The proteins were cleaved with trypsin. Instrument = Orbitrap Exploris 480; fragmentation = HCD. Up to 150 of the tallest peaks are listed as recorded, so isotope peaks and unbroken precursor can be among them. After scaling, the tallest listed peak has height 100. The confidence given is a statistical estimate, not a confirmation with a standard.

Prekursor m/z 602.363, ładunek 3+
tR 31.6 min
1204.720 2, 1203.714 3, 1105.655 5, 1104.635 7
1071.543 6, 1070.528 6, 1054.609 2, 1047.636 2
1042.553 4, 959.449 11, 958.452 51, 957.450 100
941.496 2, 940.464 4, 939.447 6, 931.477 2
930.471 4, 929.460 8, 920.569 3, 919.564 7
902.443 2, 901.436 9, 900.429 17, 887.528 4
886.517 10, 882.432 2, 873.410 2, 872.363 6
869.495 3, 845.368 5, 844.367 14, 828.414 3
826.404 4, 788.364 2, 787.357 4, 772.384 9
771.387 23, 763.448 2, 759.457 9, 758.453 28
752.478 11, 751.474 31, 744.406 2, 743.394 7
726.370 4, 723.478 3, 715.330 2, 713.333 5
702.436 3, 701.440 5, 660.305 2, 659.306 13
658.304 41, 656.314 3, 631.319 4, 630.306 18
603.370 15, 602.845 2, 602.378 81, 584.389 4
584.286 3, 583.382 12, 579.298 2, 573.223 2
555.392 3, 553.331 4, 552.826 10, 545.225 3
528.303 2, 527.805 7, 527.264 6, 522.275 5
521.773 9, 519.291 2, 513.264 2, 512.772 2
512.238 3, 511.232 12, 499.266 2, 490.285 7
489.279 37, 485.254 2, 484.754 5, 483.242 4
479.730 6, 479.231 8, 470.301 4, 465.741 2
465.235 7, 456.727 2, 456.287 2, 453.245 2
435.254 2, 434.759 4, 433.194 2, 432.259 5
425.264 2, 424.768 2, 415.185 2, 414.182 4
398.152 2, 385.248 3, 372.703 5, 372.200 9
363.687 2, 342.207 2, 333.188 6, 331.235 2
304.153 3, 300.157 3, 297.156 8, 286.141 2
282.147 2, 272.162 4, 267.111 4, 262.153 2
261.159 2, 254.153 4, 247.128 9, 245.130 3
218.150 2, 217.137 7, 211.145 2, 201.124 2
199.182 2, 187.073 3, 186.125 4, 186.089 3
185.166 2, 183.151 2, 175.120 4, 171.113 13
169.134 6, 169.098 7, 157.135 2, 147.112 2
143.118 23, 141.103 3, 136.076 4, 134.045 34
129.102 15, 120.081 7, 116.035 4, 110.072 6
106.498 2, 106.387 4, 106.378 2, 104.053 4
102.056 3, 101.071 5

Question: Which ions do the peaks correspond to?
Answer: y1 +R at 175.120 | y2 +S at 262.153 | y3 +A at 333.188 | y4 +V at 432.259 | y5 +G at 489.279 | y7 +VI at 701.440 | y8 +G at 758.453 | y9 +Q at 886.517 | y11 +PA at 1054.609 | y11^2+ at 527.805 | b4 at 470.301 | b5 +L at 583.382 | b7 +PA at 751.474 | b8^2+ +P at 424.768 | b9 +A at 919.564 | b10 +Q at 1047.636 | b11 +G at 1104.635 | b11^2+ at 552.826 | b12 +V at 1203.714 | y9-NH3 at 869.495 | y9-H2O^2+ at 434.759 | y9-NH3^2+ at 435.254 | y11-NH3^2+ at 519.291 | b16-H2O^2+ at 763.448 | a5 at 555.392 | a7 at 723.478 | int. PAQ at 297.156 | int. PAQGV at 453.245 | Q immonium at 101.071 | y5 iso1 at 490.285 | y11^2+ iso1 at 528.303 | b11^2+ iso1 at 553.331 | b5 iso1 at 584.389 | b7 iso1 at 752.478 | y8 iso1 at 759.457 | y9 iso1 at 887.528 | b9 iso1 at 920.569 | b12 iso1 at 1204.720

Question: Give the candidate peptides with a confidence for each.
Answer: KLDILPAPAQGVIGVASR
How sure: 99%
Close rivals: -
Apparently also in the isolation window: LMEHFIEGID (2+), giving y1 at 134.045 | b2 at 245.130 | y2 at 247.128 | y3 at 304.153 | y4 at 433.194 | b4 at 511.232 | b5 at 658.304 | b6 at 771.387 | b7 at 900.429 | b8 at 957.450 | y8 at 959.449